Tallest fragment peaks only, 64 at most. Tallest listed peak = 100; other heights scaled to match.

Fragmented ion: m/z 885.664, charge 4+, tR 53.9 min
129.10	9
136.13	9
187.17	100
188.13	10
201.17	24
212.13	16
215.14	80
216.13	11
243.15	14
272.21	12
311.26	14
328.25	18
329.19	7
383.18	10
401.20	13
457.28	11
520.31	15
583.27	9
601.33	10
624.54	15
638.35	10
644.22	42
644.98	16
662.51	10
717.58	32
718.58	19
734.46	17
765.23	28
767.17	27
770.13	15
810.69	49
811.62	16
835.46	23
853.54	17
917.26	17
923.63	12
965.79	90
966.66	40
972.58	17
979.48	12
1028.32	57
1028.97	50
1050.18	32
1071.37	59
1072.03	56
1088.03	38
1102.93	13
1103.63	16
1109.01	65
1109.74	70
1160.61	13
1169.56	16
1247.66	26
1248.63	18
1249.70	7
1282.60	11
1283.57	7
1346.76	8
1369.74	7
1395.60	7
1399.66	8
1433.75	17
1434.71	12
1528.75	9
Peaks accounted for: 187.17 -> a2, 965.79 -> y20 2+, 215.14 -> b2, 1109.01 -> y33 3+, 1071.37 -> y32 3+, 1028.32 -> y31 3+, 810.69 -> y17 2+, 644.22 -> y20 3+, 1088.03 -> b21-H2O 2+, 717.58 -> y15 2+, 767.17 -> y16 2+, 1247.66 -> y13, 835.46 -> y9, 1248.63 -> y13 isotope, 328.25 -> b3, 1433.75 -> y15, 917.26 -> y19 2+, 734.46 -> y8, 972.58 -> y10, 624.54 -> y13 2+, 520.31 -> y6, 770.13 -> b14 2+, 1160.61 -> y12, 1434.71 -> y15 isotope, 457.28 -> b4, 1346.76 -> y14
Leading candidate: TLLEGEESRM(+15.99)SGECAPNVSVSVSTSHTTISGGGSR via the M+1 peak, probability 40%; or TLLEGEESRM(+15.99)SGECAPN(+0.98)VSVSVSTSHTTISGGGSR, probability 35%; or TLLEGEESR(+0.98)M(+15.99)SGECAPNVSVSVSTSHTTISGGGSR, probability 5%
Measured neutral mass: 3538.627 Da (M+1 peak)

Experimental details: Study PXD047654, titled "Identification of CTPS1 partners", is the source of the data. Sample from Homo sapiens. Experimental condition: strain: HEK293T; material: cells; extract: GFP-Trap immunoprecipitate, on-bead tryptic digest. Digestion enzyme: trypsin. Run on Orbitrap Fusion, fragmented with HCD. Expect fragment mass errors of up to 0.5 m/z.